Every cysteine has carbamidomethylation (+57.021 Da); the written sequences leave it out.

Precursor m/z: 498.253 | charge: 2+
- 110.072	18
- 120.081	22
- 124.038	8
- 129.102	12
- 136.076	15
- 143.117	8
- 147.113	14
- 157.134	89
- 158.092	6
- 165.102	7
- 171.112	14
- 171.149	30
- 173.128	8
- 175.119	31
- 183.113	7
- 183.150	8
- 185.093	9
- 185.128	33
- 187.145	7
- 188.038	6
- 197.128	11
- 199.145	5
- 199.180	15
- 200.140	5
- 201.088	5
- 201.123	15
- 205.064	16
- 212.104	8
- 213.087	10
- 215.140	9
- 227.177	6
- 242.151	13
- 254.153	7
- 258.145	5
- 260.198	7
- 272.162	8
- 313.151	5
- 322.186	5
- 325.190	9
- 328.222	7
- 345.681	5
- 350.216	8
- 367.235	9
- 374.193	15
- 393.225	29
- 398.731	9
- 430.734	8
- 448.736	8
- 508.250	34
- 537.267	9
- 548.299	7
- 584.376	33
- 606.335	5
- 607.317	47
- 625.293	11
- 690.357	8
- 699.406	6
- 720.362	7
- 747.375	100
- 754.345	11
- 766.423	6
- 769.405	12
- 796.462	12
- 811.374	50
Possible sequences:
1) ALGM[Oxidation]VDAFR 99%
Molecular formula: C43H70N12O13S
Monoisotopic mass: 994.4906 Da
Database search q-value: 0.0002
Order not shown by the fragments: A1-L2
Peak identities: 175.119: y1+, 322.186: y2+, 393.225: y3+, 508.250: y4+, 607.317: y5+, 754.345: y6+, 811.374: y7+, 185.128: b2+, 242.151: b3+, 158.092: y1-NH3+, 690.357: y6-CH4SO+, 747.375: y7-CH4SO+, 157.134: a2+, 120.081: F immonium

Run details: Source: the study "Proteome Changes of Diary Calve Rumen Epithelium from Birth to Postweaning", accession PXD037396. Species sampled: Bos taurus. Experimental condition: strain: Holstein; material: rumen epithelium. enzyme=trypsin. Instrument = Q Exactive HF; fragmentation = HCD.